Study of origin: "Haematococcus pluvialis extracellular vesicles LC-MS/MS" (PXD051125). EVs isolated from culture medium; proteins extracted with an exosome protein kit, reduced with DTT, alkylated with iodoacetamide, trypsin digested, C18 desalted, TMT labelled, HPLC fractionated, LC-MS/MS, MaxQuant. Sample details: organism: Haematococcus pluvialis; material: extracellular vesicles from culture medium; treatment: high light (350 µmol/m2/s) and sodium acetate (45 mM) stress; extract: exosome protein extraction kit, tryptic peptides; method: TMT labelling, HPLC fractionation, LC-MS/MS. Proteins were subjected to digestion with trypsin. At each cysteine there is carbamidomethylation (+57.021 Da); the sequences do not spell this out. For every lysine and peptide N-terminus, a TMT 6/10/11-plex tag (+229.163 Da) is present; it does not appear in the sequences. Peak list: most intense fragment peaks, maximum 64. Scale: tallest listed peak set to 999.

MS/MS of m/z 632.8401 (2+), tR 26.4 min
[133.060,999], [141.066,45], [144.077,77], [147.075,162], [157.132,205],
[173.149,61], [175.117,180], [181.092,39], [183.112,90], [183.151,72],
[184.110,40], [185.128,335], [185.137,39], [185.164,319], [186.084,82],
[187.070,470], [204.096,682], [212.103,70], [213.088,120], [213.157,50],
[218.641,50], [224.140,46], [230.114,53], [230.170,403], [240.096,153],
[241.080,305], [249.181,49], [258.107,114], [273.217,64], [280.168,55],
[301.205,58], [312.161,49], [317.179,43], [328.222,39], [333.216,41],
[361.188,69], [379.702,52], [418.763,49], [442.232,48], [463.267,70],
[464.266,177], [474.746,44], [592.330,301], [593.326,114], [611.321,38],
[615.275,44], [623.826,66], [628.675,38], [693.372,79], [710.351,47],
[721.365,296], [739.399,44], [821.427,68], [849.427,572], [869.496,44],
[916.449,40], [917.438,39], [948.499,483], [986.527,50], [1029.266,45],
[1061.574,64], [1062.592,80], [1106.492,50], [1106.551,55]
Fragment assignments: y1 (133.060); y2 (204.096); y3 (317.179); b1 (301.205); b2 (464.266); b3 (592.330); b4 (721.365); b5 (849.427); b6 (948.499); b7 (1061.574); y2-H2O (186.084); y2-NH3 (187.070); a4 (693.372); a5 (821.427); precursor-H2O 2+ (623.826); int(LA-CO) (157.132); int(LA) (185.128); int(VL-CO) (185.164); int(VL) (213.157); int(QE-H2O) (240.096); int(QE) (258.107); whole tag (230.170)
Best candidate: AYQEQVLAN
How sure: high
Chemical formula: C53[13C]4H90N13[15N]O18
Calculated monoisotopic mass: 1263.6662 Da
Bond coverage: 8 of 8
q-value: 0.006
Peptide ends: one end was not made by the enzyme
Order not shown by the fragments: none